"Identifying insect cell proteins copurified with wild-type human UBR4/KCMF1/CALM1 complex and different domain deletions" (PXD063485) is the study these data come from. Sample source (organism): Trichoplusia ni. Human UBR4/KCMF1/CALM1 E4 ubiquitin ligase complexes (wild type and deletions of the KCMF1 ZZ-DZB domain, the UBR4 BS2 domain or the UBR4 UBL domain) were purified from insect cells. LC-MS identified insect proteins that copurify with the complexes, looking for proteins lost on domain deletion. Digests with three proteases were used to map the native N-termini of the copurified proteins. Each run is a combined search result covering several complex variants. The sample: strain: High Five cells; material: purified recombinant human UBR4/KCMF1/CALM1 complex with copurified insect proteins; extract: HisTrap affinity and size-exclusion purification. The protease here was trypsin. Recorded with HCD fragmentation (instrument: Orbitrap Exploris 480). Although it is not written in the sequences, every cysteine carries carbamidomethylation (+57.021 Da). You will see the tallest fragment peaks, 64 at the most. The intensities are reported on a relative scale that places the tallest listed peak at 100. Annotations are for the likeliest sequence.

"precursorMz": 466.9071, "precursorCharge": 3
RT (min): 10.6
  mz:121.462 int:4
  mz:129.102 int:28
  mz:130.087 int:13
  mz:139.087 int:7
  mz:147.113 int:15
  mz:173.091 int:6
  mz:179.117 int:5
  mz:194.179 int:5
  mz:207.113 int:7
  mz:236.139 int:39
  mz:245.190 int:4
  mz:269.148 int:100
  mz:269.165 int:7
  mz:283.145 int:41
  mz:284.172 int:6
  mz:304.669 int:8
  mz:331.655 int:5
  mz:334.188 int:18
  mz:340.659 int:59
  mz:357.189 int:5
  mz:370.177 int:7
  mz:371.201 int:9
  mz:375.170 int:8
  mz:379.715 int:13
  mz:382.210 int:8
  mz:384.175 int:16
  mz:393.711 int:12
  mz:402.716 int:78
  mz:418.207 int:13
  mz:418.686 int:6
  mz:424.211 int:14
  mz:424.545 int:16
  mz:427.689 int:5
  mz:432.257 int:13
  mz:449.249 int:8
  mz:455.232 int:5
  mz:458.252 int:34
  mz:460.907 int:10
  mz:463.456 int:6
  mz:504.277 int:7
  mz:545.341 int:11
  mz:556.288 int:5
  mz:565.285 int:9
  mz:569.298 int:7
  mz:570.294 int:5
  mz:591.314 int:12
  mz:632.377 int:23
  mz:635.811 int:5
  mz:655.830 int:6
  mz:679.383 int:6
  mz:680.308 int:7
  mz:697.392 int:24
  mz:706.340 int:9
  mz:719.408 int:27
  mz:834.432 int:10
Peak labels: 147.11 y1, 432.26 y3, 545.34 y4, 632.38 y5, 719.41 y6, 834.43 y7, 357.19 b3, 565.29 b5, 283.15 b5++, 680.31 b6, 340.66 b6++, 384.18 b7++, 427.69 b8++, 129.10 y1-H2O, 130.09 y1-NH3, 655.83 y11-NH3++, 331.66 b6-H2O++, 375.17 b7-H2O++, 418.69 b8-H2O++, 173.09 a2, 460.91 precursor-H2O+++
Hits:
1. AERAHDSSIERK, firm
PTMs: none; Chemical formula: C56H95N21O21; Calculated monoisotopic mass: 1397.7011 Da; Precursor mass error: -1.2 ppm; Bonds covered: 7 of 11; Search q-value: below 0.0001; From protein: Vacuolar protein sorting-associated protein 72 homolog (LOC113496967, A0A7E5VV77); Position in protein: 128-139; Precursor neutral mass: 1397.699 Da; Order taken from the database: A1-R3, A4-H5, E10-R11